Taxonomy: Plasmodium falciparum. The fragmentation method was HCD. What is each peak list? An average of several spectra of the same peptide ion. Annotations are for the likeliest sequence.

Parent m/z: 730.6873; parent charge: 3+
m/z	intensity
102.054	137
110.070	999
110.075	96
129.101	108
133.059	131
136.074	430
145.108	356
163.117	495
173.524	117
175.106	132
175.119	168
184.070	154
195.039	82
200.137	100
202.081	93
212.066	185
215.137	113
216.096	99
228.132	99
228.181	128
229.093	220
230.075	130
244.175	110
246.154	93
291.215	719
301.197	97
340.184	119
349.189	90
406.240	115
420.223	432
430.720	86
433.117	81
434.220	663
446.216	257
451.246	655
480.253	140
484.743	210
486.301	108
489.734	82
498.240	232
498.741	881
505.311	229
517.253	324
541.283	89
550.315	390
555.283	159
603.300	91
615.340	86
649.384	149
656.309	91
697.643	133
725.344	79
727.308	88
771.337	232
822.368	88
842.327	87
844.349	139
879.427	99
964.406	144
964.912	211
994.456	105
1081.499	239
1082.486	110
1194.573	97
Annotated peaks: {"y1 +K(+144.10)": 291.215, "y2 +C(+57.02)": 451.246, "y3 +V": 550.315, "y4 +V": 649.384, "y6 +DD": 879.427, "y7 +D": 994.456, "y8 +S": 1081.499, "y9 +I": 1194.573, "b1 +(+144.10)-V": 244.175, "b3 +LE": 486.301, "b4 +E": 615.340, "b6(2+) +DH": 434.220, "b7(2+) +E": 498.741, "b8(2+) +I": 555.283, "b10(2+) +SD": 656.309, "b12(2+) +DD": 771.337, "y13-NH3(2+)": 844.349, "y15-H2O(2+)": 964.912, "b7-H2O(2+)": 489.734, "int SDDD": 433.117, "Imm-E": 102.054, "Imm-H": 110.070, "whole tag": 145.108, "y8+i": 1082.486}
Peptide call: (+144.10)-VLEEDHEISDDDVVC(+57.02)K(+144.10)
Confidence: confident
Modifications: an iTRAQ 4-plex tag on the N-terminus, carbamidomethylation on C15 and an iTRAQ 4-plex tag on K16
Chemical formula: C86[13C]6H148N22[15N]2O35S
Monoisotopic mass: 2189.0402 Da
Bonds covered: 12 of 15